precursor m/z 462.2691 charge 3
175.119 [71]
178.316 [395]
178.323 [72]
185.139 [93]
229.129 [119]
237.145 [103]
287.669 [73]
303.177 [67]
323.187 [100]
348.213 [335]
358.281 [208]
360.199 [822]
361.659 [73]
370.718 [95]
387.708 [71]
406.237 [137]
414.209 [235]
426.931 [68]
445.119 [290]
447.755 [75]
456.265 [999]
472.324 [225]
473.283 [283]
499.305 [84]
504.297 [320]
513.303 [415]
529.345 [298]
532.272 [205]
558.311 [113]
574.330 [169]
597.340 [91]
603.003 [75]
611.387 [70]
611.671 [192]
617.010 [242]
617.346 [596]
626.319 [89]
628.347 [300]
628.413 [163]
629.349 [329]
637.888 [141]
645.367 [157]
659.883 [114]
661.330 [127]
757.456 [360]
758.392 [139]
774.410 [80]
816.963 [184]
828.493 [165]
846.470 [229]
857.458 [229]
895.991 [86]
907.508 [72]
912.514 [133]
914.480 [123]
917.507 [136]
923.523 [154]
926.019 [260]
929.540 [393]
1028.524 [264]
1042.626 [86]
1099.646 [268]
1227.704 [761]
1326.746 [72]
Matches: {"IKVNGVEATLGQR": 0.99}
Modified residues: none | Monoisotopic mass: 1383.7834 Da | Cleavages seen: 11 of 12 | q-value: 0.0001 | Order not fixed by the main ion series: K2-V3
Assignments: 175.119 y1+, 303.177 y2+, 360.199 y3+, 473.283 y4+, 237.145 y4++, 574.330 y5+, 287.669 y5++, 645.367 y6+, 323.187 y6++, 774.410 y7+, 387.708 y7++, 558.311 z5+, 629.349 z6+, 758.392 z7+, 857.458 z8+, 914.480 z9+, 1028.524 z10+, 628.347 z12++, 611.387 b6+, 370.718 b7++, 406.237 b8++, 912.514 b9+, 513.303 b10++, 358.281 c3+, 472.324 c4+, 529.345 c5+, 628.413 c6+, 757.456 c7+, 828.493 c8+, 929.540 c9+, 1042.626 c10+, 1099.646 c11+, 1227.704 c12+, 447.755 b9-H2O++, 504.297 b10-H2O++, 456.265 prec-H2O+++

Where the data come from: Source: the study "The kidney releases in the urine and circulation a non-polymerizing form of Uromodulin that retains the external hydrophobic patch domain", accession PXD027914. Sample details: organism: Homo sapiens; method: Orbitrap Fusion Lumos, trypsin digest, EThcD. The protein sample was treated with trypsin for digestion. Fragmentation was carried out by EThcD.